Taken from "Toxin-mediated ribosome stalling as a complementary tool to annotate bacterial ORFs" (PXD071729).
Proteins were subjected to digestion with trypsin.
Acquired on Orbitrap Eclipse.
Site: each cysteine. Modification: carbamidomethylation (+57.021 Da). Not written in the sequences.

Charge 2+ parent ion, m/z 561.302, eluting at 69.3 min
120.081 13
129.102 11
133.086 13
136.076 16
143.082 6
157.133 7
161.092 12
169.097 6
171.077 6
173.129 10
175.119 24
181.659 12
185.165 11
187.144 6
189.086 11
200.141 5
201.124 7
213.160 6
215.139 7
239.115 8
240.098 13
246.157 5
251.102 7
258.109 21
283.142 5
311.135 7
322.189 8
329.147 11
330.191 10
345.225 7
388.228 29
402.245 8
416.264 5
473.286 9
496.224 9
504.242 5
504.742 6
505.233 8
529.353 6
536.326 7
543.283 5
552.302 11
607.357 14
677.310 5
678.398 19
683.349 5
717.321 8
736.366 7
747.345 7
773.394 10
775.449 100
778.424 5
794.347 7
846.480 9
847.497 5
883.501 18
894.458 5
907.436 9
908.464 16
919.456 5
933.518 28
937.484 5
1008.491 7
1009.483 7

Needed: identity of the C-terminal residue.
Arginine, written R.

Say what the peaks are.
mz,ion
175.119,y1 +R
322.189,y2 +F
536.326,y4 +TL
607.357,y5 +A
678.398,y6 +A
775.449,y7 +P
388.228,y7^2+
846.480,y8 +A
933.518,y9 +S
189.086,b2 +TS
171.077,b2-H2O
258.109,b3-H2O
329.147,b4-H2O
161.092,a2
552.302,prec-H2O^2+
143.082,internal AA
169.097,internal AP
187.144,internal TL-CO
215.139,internal TL
120.081,immonium F

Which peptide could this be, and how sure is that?
TSSAPAATLFR (99%)

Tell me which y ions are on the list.
y1, y2, y4, y5, y6, y7, y8 and y9.

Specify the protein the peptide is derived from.
Conserved protein (Rv1919c, O53961), residues 13 to 23.

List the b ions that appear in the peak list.
b2.